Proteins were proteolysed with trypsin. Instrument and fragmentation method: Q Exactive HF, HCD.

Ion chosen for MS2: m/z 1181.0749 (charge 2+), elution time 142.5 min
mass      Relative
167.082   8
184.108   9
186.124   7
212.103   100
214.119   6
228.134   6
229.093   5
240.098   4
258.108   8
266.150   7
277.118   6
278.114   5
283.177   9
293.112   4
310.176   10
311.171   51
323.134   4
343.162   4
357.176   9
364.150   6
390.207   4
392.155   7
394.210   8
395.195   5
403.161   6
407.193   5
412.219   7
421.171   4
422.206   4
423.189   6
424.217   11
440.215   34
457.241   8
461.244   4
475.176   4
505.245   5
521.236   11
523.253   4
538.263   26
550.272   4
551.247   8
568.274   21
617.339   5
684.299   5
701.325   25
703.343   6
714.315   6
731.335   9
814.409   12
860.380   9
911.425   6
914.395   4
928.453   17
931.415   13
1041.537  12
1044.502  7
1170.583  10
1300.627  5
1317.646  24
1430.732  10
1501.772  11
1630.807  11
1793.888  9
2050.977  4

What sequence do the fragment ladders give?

The precursor at m/z 1181.0749 with charge 2+ has a neutral mass of 2360.135 Da.

y series, read from the C-terminus, beginning at water plus a proton (19.018):
y2 310.176: +291.158 = possibly K + Y (order not shown)
y3 424.217: +114.041 = N
y4 538.263: +114.046 = N
y5 701.325: +163.062 = Y
y6 814.409: +113.084 = L/I
y7 928.453: +114.044 = N
y8 1041.537: +113.084 = L/I
y9 1170.583: +129.046 = E
y10 1317.646: +147.063 = F
y11 1430.732: +113.086 = L/I
y12 1501.772: +71.040 = A
y13 1630.807: +129.035 = E
y14 1793.888: +163.081 = Y
y16 2050.977: +257.089 = possibly C(+57.02) + P, or E + Q (order not shown)
Final y -> MH+: 310.17 = a stretch of undetermined residues

The b series is read from the N-terminus and starts from a proton (1.007):
b2 212.103: +211.096 = possibly N + P (order not shown)
b3 311.171: +99.068 = V
b4 440.215: +129.044 = E
b5 568.274: +128.059 = Q
b6 731.335: +163.061 = Y
b7 860.380: +129.045 = E
b8 931.415: +71.035 = A
b9 1044.502: +113.087 = L/I

From these steps alone: [211.096]VEQYEALFELNLYNN[291.158]. L = Leu or Ile.

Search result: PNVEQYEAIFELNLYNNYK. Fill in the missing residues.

The gap of 211.096 is PN, calculated 211.096.
The gap of 291.158 is YK, calculated 291.158.
The whole peptide comes to 2360.132 Da, against 2360.135 measured.

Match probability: 98%
Annotated peaks: 184.108 = a2+, 186.124 = internal NV-CO, 212.103 = b2+, 214.119 = internal NV, 228.134 = internal LN, 229.093 = internal NN, 240.098 = internal EQ-H2O, 258.108 = internal EQ, 277.118 = internal FE, 278.114 = internal YN, 283.177 = a3+, 293.112 = internal YE, 310.176 = y2+, 311.171 = b3+, 343.162 = internal NVE, 357.176 = internal VEQ, 364.150 = internal YEA, 392.155 = internal YNN, 403.161 = internal EQY-H2O, 407.193 = y3-NH3+, 412.219 = a4+, 421.171 = internal EQY, 422.206 = b4-H2O+, 423.189 = b4-NH3+, 424.217 = y3+, 440.215 = b4+, 505.245 = internal NLYN, 521.236 = y4-NH3+, 538.263 = y4+, 551.247 = b5-NH3+, 568.274 = b5+, 684.299 = y5-NH3+, 701.325 = y5+, 703.343 = a6+, 714.315 = b6-NH3+, 731.335 = b6+, 814.409 = y6+, 860.380 = b7+, 911.425 = y7-NH3+, 914.395 = b8-NH3+, 928.453 = y7+, 931.415 = b8+, 1041.537 = y8+, 1044.502 = b9+, 1170.583 = y9+, 1300.627 = y10-NH3+, 1317.646 = y10+, 1430.732 = y11+, 1501.772 = y12+, 1630.807 = y13+, 1793.888 = y14+, 2050.977 = y16+